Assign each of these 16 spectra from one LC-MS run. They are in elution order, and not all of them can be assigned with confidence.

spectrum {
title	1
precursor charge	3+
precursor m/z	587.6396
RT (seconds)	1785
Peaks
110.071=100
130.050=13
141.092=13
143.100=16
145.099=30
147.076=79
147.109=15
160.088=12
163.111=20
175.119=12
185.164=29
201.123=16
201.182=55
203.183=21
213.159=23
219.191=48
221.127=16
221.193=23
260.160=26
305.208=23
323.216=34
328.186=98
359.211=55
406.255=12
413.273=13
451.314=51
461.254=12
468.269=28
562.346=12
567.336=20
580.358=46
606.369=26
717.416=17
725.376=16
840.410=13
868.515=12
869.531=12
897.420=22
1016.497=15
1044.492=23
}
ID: (+304.21)-TFGDDGFHEK(+304.21)
Confidence in the match: 0.99
Also possible: none found
Modified residues: an iTRAQ 8-plex tag on the N-terminus and an iTRAQ 8-plex tag on K10 | Precursor error: -1.2 ppm | Neutral mass: 1759.897 Da
Assigned peaks:
| m/z | ion |
|---|---|
| 110.071 | immonium H |
| 359.211 | y3++ |
| 406.255 | b1 |
| 451.314 | y1 |
| 461.254 | y5++ |
| 562.346 | y2-H2O |
| 580.358 | y2 |
| 717.416 | y3 |
| 725.376 | b4 |
| 840.410 | b5 |
| 897.420 | b6 |
| 1016.497 | a7 |
| 1044.492 | b7 |

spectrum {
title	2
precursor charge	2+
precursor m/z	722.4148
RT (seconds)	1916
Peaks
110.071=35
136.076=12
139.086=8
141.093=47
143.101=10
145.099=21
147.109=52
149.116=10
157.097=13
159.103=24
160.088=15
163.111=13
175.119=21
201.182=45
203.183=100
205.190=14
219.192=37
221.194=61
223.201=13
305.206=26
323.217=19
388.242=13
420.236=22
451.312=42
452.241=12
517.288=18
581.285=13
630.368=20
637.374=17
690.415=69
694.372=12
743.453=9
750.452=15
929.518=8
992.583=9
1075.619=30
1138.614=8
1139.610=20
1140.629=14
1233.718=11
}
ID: (+304.21)-M(+15.99)EILGEK(+304.21)
Confidence in the match: 0.75
Also possible: something else - 0.25
Neutral mass: 1442.815 Da
Assigned peaks:
| m/z | ion |
|---|---|
| 305.206 | intact tag |
| 451.312 | y1 |
| 452.241 | b1 |
| 517.288 | b2-CH4SO |
| 581.285 | b2 |
| 630.368 | b3-CH4SO |
| 637.374 | y3 |
| 690.415 | prec-CH4SO++ |
| 694.372 | b3 |
| 743.453 | b4-CH4SO |
| 750.452 | y4 |
| 929.518 | b6-CH4SO |
| 992.583 | y6 |

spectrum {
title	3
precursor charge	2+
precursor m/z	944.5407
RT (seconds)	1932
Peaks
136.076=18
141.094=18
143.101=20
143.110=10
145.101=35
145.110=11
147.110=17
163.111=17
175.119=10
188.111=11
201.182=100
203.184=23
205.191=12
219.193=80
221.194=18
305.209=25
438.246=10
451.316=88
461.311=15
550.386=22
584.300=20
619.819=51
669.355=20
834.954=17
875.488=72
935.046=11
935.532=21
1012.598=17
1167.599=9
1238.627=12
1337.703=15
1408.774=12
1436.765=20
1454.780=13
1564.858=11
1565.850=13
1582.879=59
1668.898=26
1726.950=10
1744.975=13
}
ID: (+304.21)-RGEIDYEAVVK(+304.21) at M+1
Confidence in the match: 0.99
Also possible: none found
Modified residues: an iTRAQ 8-plex tag on the N-terminus and an iTRAQ 8-plex tag on K11 | Neutral mass: 1887.067 Da (M+1 peak)
Assigned peaks:
| m/z | ion |
|---|---|
| 136.076 | immonium Y |
| 438.246 | b5++ |
| 451.316 | y1 |
| 461.311 | b1 |
| 550.386 | y2 |
| 584.300 | b7++ |
| 619.819 | b8++ |
| 669.355 | b9++ |
| 875.488 | b5 |
| 935.046 | prec-H2O++ |
| 935.532 | prec-NH3++ |
| 1012.598 | y6 |
| 1167.599 | b7 |
| 1238.627 | b8 |
| 1337.703 | b9 |
| 1408.774 | y10-H2O |
| 1436.765 | b10 |

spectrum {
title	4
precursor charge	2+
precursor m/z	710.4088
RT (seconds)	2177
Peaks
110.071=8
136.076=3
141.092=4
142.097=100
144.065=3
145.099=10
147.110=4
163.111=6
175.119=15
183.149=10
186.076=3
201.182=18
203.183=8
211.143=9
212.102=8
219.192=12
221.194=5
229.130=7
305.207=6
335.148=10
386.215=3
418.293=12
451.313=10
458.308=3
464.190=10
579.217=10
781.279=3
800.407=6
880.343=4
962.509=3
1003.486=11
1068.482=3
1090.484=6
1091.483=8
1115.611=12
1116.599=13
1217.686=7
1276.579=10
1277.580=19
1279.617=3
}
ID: (+304.21)-GGTLEAEVIAR
Confidence in the match: 0.60
Also possible: something else - 0.40
Neutral mass: 1418.803 Da
Assigned peaks:
| m/z | ion |
|---|---|
| 175.119 | y1 |
| 229.130 | y2-NH3 |
| 458.308 | y4 |
| 962.509 | b7 |

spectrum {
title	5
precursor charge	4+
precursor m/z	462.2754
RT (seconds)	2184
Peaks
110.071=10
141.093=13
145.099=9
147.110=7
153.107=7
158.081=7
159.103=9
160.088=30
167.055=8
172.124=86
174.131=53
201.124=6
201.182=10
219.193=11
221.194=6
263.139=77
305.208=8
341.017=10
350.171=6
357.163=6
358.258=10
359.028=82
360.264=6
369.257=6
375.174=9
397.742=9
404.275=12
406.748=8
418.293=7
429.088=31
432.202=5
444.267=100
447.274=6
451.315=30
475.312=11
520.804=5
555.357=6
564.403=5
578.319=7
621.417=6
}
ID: unassigned
Neutral mass: 1845.072 Da

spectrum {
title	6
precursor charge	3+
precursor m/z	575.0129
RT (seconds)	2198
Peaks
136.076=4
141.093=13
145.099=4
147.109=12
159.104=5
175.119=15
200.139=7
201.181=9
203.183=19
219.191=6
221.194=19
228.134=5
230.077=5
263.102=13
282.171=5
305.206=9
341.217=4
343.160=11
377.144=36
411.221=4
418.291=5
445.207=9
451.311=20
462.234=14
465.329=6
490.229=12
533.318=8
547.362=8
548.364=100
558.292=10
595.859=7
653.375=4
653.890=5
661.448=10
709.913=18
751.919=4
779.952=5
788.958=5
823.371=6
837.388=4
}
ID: (+304.21)-LDK(+304.21)LNNLER
Confidence in the match: 0.50
Also possible: something else - 0.50
Neutral mass: 1722.017 Da
Assigned peaks:
| m/z | ion |
|---|---|
| 175.119 | y1 |
| 418.291 | b1 |
| 533.318 | b2 |
| 595.859 | y7++ |
| 653.375 | y8++ |
| 653.890 | b6++ |

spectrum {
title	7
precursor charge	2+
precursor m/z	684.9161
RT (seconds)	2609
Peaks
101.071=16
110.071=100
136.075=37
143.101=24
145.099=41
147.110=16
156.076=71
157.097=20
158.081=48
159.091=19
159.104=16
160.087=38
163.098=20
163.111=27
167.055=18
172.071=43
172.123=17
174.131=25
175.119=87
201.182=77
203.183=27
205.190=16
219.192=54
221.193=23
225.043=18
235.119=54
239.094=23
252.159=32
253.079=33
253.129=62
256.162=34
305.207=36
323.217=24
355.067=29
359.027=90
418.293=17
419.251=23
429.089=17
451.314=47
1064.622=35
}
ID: unassigned
Neutral mass: 1367.818 Da

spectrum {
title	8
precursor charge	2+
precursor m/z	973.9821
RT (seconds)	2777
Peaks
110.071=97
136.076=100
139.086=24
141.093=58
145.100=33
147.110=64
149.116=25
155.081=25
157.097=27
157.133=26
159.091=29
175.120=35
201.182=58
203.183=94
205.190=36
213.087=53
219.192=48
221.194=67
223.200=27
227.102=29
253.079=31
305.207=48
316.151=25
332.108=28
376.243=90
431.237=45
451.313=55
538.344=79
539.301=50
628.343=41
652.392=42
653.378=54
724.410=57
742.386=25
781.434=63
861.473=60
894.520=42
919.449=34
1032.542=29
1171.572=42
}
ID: AITDDFINSEVNPENIR
Confidence in the match: 0.85
Also possible: something else - 0.15
Modified residues: none | Precursor error: +5.9 ppm | Neutral mass: 1945.950 Da
Assigned peaks:
| m/z | ion |
|---|---|
| 157.133 | a2 |
| 175.120 | y1 |
| 628.343 | y5 |
| 742.386 | y6 |
| 1171.572 | y10 |

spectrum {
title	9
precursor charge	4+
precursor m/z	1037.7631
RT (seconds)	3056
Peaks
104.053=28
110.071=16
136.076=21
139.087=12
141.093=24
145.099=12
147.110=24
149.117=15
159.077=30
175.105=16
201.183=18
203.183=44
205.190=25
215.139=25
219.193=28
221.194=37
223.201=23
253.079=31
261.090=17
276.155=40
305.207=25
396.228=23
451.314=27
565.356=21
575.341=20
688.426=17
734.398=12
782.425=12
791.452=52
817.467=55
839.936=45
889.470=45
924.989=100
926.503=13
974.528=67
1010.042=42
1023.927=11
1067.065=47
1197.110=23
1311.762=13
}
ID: (+304.21)-GNVLEPQGIVHDDVAVANMEMEC(+57.02)DNGK(+304.21)EVITGV
Confidence in the match: 0.90
Also possible: none found
Modified residues: an iTRAQ 8-plex tag on the N-terminus, carbamidomethylation on C23 and an iTRAQ 8-plex tag on K27 | Precursor error: -6.1 ppm | Neutral mass: 4147.023 Da
Assigned peaks:
| m/z | ion |
|---|---|
| 104.053 | immonium M |
| 110.071 | immonium H |
| 159.077 | int TG |
| 175.105 | y2 |
| 215.139 | int IT |
| 261.090 | int ME |
| 276.155 | y3 |
| 575.341 | b3 |
| 688.426 | b4 |
| 782.425 | b12++ |
| 817.467 | b5 |
| 839.936 | b13++ |
| 889.470 | b14++ |
| 924.989 | b15++ |
| 974.528 | b16++ |
| 1010.042 | b17++ |
| 1067.065 | b18++ |
| 1197.110 | b20++ |
| 1311.762 | b10 |

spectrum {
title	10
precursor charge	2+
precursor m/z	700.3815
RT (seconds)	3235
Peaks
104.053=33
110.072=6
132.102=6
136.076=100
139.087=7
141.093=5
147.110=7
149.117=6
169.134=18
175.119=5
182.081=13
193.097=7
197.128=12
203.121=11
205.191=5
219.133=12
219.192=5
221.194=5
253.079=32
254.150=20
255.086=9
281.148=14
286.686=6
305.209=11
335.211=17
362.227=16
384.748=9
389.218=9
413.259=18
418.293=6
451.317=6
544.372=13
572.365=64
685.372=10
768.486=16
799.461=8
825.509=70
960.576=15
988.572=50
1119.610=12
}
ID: (+304.21)-GPLPVGYMVY
Confidence in the match: 0.99
Also possible: none found
Modified residues: an iTRAQ 8-plex tag on the N-terminus | Precursor error: -2.8 ppm | Neutral mass: 1398.748 Da
Assigned peaks:
| m/z | ion |
|---|---|
| 104.053 | immonium M |
| 136.076 | immonium Y |
| 169.134 | int PV-CO |
| 182.081 | y1 |
| 197.128 | int PV |
| 254.150 | int PVG |
| 281.148 | y2 |
| 305.209 | intact tag |
| 544.372 | a3 |
| 572.365 | b3 |
| 768.486 | b5 |
| 825.509 | b6 |
| 960.576 | a7 |
| 988.572 | b7 |
| 1119.610 | b8 |

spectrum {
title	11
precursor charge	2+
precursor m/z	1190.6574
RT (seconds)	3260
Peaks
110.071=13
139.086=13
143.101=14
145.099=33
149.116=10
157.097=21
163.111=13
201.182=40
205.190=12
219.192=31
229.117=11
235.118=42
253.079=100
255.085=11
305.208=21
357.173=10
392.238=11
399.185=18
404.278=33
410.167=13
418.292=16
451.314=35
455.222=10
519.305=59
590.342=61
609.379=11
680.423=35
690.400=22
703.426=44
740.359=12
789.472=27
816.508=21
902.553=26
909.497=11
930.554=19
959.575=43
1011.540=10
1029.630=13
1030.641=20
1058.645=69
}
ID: (+304.21)-VDAIINVAGGWAGGN(+0.98)AASK(+304.21)
Confidence in the match: 0.90
Also possible: none found
Modified residues: an iTRAQ 8-plex tag on the N-terminus, deamidation on N15 and an iTRAQ 8-plex tag on K19 | Precursor error: -0.2 ppm | Neutral mass: 2379.300 Da
Assigned peaks:
| m/z | ion |
|---|---|
| 305.208 | intact tag |
| 404.278 | b1 |
| 451.314 | y1 |
| 519.305 | b2 |
| 590.342 | b3 |
| 609.379 | y3 |
| 680.423 | y4 |
| 703.426 | b4 |
| 816.508 | b5 |
| 902.553 | a6 |
| 909.497 | y7 |
| 930.554 | b6 |
| 1029.630 | b7 |

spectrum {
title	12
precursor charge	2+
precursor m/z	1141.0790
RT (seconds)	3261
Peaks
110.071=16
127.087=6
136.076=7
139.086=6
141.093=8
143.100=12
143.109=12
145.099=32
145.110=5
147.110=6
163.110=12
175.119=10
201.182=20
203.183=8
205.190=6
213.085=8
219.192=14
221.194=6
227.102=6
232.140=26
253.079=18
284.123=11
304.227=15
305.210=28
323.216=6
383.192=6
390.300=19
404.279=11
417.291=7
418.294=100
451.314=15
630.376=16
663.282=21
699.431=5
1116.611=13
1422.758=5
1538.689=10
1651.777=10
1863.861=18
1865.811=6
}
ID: (+304.21)-LPDLPITNFTSDW(+15.99)NDGR
Confidence in the match: 0.35
Also possible: something else - 0.65
Neutral mass: 2280.143 Da
Assigned peaks:
| m/z | ion |
|---|---|
| 175.119 | y1 |
| 213.085 | int PD |
| 232.140 | y2 |
| 390.300 | a1 |
| 418.294 | b1 |
| 630.376 | b3 |
| 663.282 | y5 |
| 1538.689 | y13 |
| 1651.777 | y14 |
| 1863.861 | y16 |

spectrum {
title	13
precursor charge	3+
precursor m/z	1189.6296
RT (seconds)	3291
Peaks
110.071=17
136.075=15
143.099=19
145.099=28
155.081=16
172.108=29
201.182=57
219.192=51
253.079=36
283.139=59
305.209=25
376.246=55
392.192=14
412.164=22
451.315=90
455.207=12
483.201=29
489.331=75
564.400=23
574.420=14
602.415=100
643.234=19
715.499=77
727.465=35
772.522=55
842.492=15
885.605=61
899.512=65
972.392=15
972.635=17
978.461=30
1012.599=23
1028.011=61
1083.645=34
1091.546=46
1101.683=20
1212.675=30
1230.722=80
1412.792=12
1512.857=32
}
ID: (+304.21)-ALIIGISEEPGQPGPC(+57.02)AC(+57.02)TVEALGDYLK(+304.21)
Confidence in the match: 0.99
Also possible: none found
Modified residues: an iTRAQ 8-plex tag on the N-terminus, carbamidomethylation on C16, carbamidomethylation on C18 and an iTRAQ 8-plex tag on K28 | Precursor error: +1.3 ppm | Neutral mass: 3565.867 Da
Assigned peaks:
| m/z | ion |
|---|---|
| 136.075 | immonium Y |
| 155.081 | int PG |
| 283.139 | int PGQ |
| 376.246 | b1 |
| 412.164 | int PGPC(+57.02) |
| 451.315 | y1 |
| 483.201 | int PGPC(+57.02)A |
| 489.331 | b2 |
| 564.400 | y2 |
| 574.420 | a3 |
| 602.415 | b3 |
| 643.234 | int PGPC(+57.02)AC(+57.02) |
| 715.499 | b4 |
| 727.465 | y3 |
| 772.522 | b5 |
| 842.492 | y4 |
| 885.605 | b6 |
| 899.512 | y5 |
| 972.635 | b7 |
| 1012.599 | y6 |
| 1028.011 | y16++ |
| 1101.683 | b8 |
| 1212.675 | y8 |
| 1230.722 | b9 |
| 1412.792 | y10 |
| 1512.857 | b12 |

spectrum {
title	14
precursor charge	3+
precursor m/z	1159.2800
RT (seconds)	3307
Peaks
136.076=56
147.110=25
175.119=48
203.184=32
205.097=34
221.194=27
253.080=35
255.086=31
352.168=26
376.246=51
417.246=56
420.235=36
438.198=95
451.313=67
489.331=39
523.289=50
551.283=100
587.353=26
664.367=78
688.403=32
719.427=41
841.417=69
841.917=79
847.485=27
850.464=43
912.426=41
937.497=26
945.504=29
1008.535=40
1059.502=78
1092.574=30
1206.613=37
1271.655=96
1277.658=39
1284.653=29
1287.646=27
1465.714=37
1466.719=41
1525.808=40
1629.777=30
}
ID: (+304.21)-DTGNYGFLLPPDQIIPTGEETFQ(+0.98)ALK(+304.21) at M+2
Confidence in the match: 0.45
Also possible: (+304.21)-DK(+304.21)WLATDGMLFPDRATLFVSAIEDR - 0.20; something else - 0.35
Neutral mass: 3474.818 Da (M+2 peak)
Assigned peaks for the leading candidate:
| m/z | ion |
|---|---|
| 136.076 | immonium Y |
| 420.235 | b1 |
| 438.198 | int PPDQ |
| 451.313 | y1 |
| 551.283 | int PPDQI |
| 664.367 | y9++ |
| 912.426 | b6 |
| 1059.502 | b7 |
| 1525.808 | y11 |

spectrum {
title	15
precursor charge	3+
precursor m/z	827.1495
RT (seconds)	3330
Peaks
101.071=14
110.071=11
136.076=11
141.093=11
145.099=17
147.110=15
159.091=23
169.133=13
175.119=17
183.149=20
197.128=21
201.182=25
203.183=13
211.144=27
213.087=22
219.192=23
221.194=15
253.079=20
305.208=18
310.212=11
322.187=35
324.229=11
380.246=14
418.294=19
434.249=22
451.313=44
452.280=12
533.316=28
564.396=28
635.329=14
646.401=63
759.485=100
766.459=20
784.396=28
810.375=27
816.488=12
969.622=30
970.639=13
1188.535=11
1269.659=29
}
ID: (+304.21)-EVLLPLLQPDGSFSDLK(+304.21)
Confidence in the match: 0.99
Also possible: none found
Modified residues: an iTRAQ 8-plex tag on the N-terminus and an iTRAQ 8-plex tag on K17 | Precursor error: +2.9 ppm | Neutral mass: 2478.427 Da
Assigned peaks:
| m/z | ion |
|---|---|
| 101.071 | immonium Q |
| 183.149 | int LP-CO |
| 211.144 | int LP |
| 213.087 | int PD |
| 305.208 | intact tag |
| 434.249 | b1 |
| 451.313 | y1 |
| 452.280 | int PLLQ |
| 533.316 | b2 |
| 564.396 | y2 |
| 635.329 | y9++ |
| 646.401 | b3 |
| 759.485 | b4 |
| 766.459 | y4 |
| 969.622 | b6 |
| 1269.659 | y9 |

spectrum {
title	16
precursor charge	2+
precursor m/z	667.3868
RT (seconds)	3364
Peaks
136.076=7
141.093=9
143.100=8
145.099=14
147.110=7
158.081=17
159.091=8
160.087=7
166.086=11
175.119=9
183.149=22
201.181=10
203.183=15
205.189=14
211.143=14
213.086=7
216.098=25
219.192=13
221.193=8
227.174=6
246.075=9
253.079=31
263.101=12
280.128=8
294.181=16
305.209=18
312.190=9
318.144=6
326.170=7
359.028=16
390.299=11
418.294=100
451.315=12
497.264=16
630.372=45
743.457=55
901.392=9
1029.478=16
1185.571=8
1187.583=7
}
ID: (+304.21)-LPDLPITNF
Confidence in the match: 0.99
Also possible: none found
Modified residues: an iTRAQ 8-plex tag on the N-terminus | Precursor error: -0.4 ppm | Neutral mass: 1332.759 Da
Assigned peaks:
| m/z | ion |
|---|---|
| 166.086 | y1 |
| 263.101 | y2-NH3 |
| 280.128 | y2 |
| 294.181 | int PIT-H2O |
| 305.209 | intact tag |
| 312.190 | int PIT |
| 326.170 | int PDL |
| 390.299 | a1 |
| 418.294 | b1 |
| 630.372 | b3 |
| 743.457 | b4 |

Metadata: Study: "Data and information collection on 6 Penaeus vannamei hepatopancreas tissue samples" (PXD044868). The sample derives from Penaeus vannamei. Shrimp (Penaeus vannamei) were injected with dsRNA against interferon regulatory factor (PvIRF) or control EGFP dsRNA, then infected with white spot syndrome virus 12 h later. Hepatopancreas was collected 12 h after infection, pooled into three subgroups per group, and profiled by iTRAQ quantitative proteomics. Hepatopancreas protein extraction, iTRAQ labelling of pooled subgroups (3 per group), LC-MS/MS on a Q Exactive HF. Conditions of this sample: material: hepatopancreas; treatment: white spot syndrome virus infection; time: 12 h post infection. For digestion, trypsin was used. MS used: Q Exactive HF.